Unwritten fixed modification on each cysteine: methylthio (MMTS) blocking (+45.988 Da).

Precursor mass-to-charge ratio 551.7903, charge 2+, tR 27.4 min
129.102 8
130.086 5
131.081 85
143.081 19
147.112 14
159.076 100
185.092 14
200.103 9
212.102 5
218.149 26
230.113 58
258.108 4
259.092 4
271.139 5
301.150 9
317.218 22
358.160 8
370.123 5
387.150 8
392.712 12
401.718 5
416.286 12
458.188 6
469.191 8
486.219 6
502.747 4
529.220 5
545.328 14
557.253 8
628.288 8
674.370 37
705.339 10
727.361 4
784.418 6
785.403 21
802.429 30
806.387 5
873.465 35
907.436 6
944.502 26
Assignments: 147.112 = y1, 218.149 = y2, 317.218 = y3, 416.286 = y4, 545.328 = y5, 674.370 = y6, 802.429 = y7, 401.718 = y7++, 873.465 = y8, 944.502 = y9, 159.076 = b2, 230.113 = b3, 301.150 = b4, 129.102 = y1-H2O, 130.086 = y1-NH3, 784.418 = y7-H2O, 785.403 = y7-NH3, 392.712 = y7-H2O++, 212.102 = b3-H2O, 131.081 = a2, 143.081 = AA internal, 200.103 = AQ internal, 258.108 = QE internal, 259.092 = EE internal, 271.139 = AAQ internal, 358.160 = EEV internal, 387.150 = QEE internal, 458.188 = AQEE internal, 486.219 = QEEV internal
Candidate sequences:
1. SAAAQEEVVAK: 0.99
Modified residues: none | Monoisotopic mass: 1101.5666 Da | Precursor mass error: -0.5 ppm | Backbone bonds with an ion: 9 of 10 | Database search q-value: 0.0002 | Neutral mass: 1101.566 Da

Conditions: Organism: Marchantia polymorpha. Proteolysis: trypsin. Tandem mass spectra were obtained on Orbitrap Exploris 480 by means of HCD fragmentation.